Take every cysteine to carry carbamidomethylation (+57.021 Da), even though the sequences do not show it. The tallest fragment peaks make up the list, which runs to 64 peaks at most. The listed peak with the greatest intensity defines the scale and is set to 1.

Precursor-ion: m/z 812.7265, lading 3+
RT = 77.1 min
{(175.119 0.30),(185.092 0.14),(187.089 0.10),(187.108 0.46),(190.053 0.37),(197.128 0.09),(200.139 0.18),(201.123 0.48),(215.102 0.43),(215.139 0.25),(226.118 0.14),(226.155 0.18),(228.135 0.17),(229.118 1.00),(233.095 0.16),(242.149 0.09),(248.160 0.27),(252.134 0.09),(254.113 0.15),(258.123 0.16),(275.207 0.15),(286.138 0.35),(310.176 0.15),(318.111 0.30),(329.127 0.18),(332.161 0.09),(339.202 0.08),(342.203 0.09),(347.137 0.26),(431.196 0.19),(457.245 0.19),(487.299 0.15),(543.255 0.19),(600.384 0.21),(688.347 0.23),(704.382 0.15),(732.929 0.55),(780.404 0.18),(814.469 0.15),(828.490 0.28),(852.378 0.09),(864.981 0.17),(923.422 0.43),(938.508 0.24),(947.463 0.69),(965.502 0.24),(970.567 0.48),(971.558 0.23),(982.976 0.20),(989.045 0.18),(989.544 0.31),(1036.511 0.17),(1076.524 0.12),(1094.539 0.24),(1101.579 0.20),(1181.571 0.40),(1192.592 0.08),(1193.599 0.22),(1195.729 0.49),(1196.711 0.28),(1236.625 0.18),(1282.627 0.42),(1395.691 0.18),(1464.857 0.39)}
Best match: DVAWAPSLGSSESLIASCSQDKK (prob. 0.90)
Modifications: only the fixed ones
Elemental formula: C103H166N28O38S
Calculated mass: 2435.1639 Da
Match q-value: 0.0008
Protein match: Protein transport protein SEC13 (PANT1444_LOCUS6258, A0A7S0HFZ6)
Location: 15-37
Observed mass: 2435.158 Da
Order taken from the database: D1-V2, P6-E12, S13-L14, S17-D21
Labelled peaks: 275.207 y2, 852.378 y7, 923.422 y8, 1036.511 y9, 1236.625 y11, 947.463 y18++, 982.976 y19++, 215.102 b2, 286.138 b3, 543.255 b5, 187.108 a2

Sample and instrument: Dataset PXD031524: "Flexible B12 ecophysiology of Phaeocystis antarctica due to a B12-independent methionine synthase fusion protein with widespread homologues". The sample material stems from Phaeocystis antarctica. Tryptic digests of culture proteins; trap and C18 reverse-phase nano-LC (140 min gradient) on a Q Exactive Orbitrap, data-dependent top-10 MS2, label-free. Enzyme: trypsin. Source instrument: Q Exactive.